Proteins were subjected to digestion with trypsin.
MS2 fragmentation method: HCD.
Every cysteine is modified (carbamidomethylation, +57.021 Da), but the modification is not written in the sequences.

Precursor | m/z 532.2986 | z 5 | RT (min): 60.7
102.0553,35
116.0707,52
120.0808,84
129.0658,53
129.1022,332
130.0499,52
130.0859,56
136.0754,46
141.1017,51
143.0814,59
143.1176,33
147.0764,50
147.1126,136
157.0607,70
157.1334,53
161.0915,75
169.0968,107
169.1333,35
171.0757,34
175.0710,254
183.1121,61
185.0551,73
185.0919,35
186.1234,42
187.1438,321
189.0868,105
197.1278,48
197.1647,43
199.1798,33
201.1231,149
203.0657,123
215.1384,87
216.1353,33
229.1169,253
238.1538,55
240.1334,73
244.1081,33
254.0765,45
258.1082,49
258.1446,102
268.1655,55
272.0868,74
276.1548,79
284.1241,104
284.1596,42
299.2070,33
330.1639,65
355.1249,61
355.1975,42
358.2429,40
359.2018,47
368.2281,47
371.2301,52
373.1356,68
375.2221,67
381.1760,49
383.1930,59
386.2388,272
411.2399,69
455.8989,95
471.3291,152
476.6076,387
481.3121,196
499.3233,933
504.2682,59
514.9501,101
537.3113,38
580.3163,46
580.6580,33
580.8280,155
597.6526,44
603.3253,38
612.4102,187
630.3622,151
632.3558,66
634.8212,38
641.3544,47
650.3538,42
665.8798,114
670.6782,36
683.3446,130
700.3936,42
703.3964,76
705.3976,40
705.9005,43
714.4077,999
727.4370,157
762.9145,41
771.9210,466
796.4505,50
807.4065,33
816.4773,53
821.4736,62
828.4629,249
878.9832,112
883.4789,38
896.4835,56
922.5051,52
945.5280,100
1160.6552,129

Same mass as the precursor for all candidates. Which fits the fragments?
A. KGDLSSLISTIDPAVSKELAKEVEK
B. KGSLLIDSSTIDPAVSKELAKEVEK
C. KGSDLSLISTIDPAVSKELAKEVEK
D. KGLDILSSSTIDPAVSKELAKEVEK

The answer is B. Ion matches (b and y): 21 for A, 25 for B, 21 for C and 23 for D.

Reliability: high, 99%
Peak annotations: y1 147.1126, y2 276.1548, y3 375.2221, y4 504.2682, y5 632.3558, y6 703.3964, y7 816.4773, y8 945.5280, y9++ 537.3113, y10 1160.6552, y10++ 580.8280, y11++ 630.3622, y12++ 665.8798, y13++ 714.4077, y13+++ 476.6076, y14++ 771.9210, y14+++ 514.9501, y15++ 828.4629, y16++ 878.9832, y17++ 922.5051, b2 186.1234, b4 386.2388, b5 499.3233, b6 612.4102, b7 727.4370, y1-H2O 129.1022, y1-NH3 130.0859, y2-H2O 258.1446, y13-H2O++ 705.3976, y13-NH3++ 705.9005, y14-H2O++ 762.9145, b2-NH3 169.0968, b4-H2O 368.2281, b5-H2O 481.3121, b8-H2O 796.4505, b9-H2O 883.4789, a4 358.2429, a5 471.3291, internal SS-CO 147.0764, internal SS-H2O 157.0607, internal ST-CO 161.0915, internal ST-H2O 171.0757, internal SS 175.0710, internal SL-H2O 183.1121, internal DS-H2O 185.0551, internal TI-CO 187.1438, internal ST 189.0868, internal TI-H2O 197.1278, internal SL 201.1231, internal DS 203.0657, internal TI 215.1384, internal SK 216.1353, internal ID 229.1169, internal PAV 268.1655, internal DPA 284.1241, internal TID 330.1639, internal PAVS 355.1975, internal KEL 371.2301, internal DPAV 383.1930, immonium E 102.0553